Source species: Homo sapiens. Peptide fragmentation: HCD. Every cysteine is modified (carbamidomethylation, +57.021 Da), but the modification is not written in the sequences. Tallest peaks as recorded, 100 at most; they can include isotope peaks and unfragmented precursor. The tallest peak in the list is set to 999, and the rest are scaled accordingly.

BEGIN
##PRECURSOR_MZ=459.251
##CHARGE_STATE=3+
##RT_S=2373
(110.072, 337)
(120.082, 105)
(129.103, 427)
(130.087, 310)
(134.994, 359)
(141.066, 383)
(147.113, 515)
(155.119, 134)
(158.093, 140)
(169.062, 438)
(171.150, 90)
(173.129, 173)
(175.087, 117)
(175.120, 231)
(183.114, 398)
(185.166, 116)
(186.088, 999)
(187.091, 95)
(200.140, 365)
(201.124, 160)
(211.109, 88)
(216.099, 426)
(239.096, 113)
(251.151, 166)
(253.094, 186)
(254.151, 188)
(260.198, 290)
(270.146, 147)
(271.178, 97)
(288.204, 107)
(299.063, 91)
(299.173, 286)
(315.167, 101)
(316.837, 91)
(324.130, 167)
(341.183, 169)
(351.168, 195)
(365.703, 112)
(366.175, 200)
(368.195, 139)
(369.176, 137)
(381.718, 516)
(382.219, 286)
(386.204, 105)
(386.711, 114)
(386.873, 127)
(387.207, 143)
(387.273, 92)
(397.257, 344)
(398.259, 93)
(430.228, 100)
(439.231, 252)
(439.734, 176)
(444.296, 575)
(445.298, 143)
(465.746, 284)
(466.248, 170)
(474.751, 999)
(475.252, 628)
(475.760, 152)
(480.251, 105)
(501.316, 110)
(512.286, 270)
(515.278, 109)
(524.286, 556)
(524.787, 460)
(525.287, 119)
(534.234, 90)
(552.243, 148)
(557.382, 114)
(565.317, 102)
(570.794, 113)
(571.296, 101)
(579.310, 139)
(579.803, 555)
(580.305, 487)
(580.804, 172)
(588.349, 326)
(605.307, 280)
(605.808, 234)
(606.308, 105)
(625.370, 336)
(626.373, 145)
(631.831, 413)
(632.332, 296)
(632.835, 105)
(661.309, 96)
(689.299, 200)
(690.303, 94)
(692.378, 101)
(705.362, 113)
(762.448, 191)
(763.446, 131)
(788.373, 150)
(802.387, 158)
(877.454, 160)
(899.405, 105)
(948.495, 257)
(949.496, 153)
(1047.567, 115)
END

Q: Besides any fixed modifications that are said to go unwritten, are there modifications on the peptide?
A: None.

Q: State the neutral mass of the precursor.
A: It comes to 1374.731 Da, via (m/z − 1.00728) × 3.

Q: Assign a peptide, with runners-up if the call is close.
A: LSQVADHLDHIK
Confidence: 99%
Other possibilities: none in contention

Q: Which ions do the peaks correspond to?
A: 110.072 (imm. H); 129.103 (y1-H2O); 130.087 (y1-NH3); 147.113 (y1); 173.129 (a2); 183.114 (b2-H2O); 201.124 (b2); 260.198 (y2); 299.173 (internal-QVA); 315.167 (internal-SQV); 324.130 (internal-ADH); 381.718 (y6^2); 382.219 (y6^2 M+1); 386.204 (internal-SQVA); 397.257 (y3); 398.259 (y3 M+1); 430.228 (y7-H2O^2); 439.231 (y7^2); 439.734 (y7^2 M+1); 465.746 (y8-H2O^2); 466.248 (y8-H2O^2 M+1); 474.751 (y8^2); 475.252 (y8^2 M+1); 512.286 (y4); 515.278 (y9-H2O^2); 524.286 (y9^2); 524.787 (y9^2 M+1); 525.287 (y9^2 M+2); 579.310 (y10-H2O^2); 579.803 (y10-NH3^2); 580.305 (y10-NH3^2 M+1); 580.804 (y10-NH3^2 M+2); 625.370 (y5); 626.373 (y5 M+1); 631.831 (y11^2); 632.332 (y11^2 M+1); 632.835 (y11^2 M+2); 877.454 (y7); 948.495 (y8); 949.496 (y8 M+1); 1047.567 (y9)

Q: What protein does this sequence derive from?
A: Dipeptidase 1 (DPEP1, P16444), residues 280 to 291.

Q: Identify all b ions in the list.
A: b2.

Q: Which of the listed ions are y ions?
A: y1, y2, y3, y4, y5, y6, y7, y8, y9 and y11.

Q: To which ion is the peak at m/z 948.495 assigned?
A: The peak at m/z 948.495 is the ion y8, which here means the last 8 residues (ADHLDHIK), charge 1+.